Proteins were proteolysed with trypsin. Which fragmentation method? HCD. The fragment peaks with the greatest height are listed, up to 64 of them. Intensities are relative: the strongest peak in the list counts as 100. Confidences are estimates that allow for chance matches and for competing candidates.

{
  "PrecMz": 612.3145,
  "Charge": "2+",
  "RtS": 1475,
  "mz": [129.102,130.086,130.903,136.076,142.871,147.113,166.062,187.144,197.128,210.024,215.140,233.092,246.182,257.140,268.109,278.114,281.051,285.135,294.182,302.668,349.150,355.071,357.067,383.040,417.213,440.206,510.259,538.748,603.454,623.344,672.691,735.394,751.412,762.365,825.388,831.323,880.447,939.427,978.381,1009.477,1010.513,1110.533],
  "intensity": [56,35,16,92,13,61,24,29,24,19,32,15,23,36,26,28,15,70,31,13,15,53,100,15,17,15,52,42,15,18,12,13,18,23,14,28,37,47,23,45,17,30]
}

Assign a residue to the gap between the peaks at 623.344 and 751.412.
Between the peaks lies a gap of 128.068, matching glutamine (Q), for which the residue mass is 128.059.

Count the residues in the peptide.
A total of 10 residues.

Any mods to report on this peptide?
Negative.

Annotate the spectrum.
129.102 = y1-18; 130.086 = y1-17; 147.113 = y1; 187.144 = a2; 197.128 = b2-18; 215.140 = b2; 294.182 = y2; 510.259 = y4; 623.344 = y5; 751.412 = y6; 880.447 = y7; 1009.477 = y8; 1110.533 = y9

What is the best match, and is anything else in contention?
{"LTEEQISEFK": "near certain"}

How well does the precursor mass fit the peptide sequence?
The theoretical m/z is 612.3113, which gives an error of +5.2 ppm.

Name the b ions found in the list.
b2.

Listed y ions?
y1, y2, y4, y5, y6, y7, y8 and y9.

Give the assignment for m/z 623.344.
The ion y5 gives the peak at m/z 623.344; it corresponds to the last 5 residues (ISEFK), charge 1+.